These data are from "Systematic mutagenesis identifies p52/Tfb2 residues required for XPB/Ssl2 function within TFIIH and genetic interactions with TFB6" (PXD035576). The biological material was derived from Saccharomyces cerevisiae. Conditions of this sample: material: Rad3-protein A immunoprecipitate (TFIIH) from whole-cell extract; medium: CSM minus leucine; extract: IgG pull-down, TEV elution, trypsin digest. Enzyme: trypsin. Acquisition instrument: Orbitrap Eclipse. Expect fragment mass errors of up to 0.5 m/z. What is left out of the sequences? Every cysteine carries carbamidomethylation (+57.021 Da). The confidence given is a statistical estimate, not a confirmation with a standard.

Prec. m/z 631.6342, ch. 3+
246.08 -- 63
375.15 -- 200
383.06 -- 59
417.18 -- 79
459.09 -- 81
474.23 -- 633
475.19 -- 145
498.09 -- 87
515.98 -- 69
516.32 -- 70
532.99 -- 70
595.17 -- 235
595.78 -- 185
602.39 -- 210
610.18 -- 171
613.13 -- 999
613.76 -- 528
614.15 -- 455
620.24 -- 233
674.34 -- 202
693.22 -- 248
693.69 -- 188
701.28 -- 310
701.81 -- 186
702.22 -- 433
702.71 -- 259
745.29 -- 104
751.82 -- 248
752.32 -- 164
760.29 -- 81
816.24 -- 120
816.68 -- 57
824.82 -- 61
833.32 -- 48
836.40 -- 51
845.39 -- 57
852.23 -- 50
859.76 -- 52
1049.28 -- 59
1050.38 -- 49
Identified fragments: 246.08 = y2 +AR, 375.15 = y3 +E, 474.23 = y4 +V, 674.34 = y6 +SI, 745.29 = y7 +A, 459.09 = b4, 1049.28 = b10, 610.18 = b12 2+ +VA, 824.82 = b16 2+, 859.76 = b17 2+ +A, 498.09 = b5-H2O, 613.13 = b6-H2O, 701.28 = b14-H2O 2+, 760.29 = b15 2+ or b7-H2O, 475.19 = y4 M+1, 1050.38 = b10 M+1
Potential peptides: {"VDDEGDM(ox)ASLVASIVEAR": "90%"}
Mods: oxidation on M7
Chemical formula: C77H129N21O32S
Calculated monoisotopic mass: 1891.8833 Da
Error: -1.3 ppm
Bonds covered: 8 of 17
Measured neutral mass: 1891.881 Da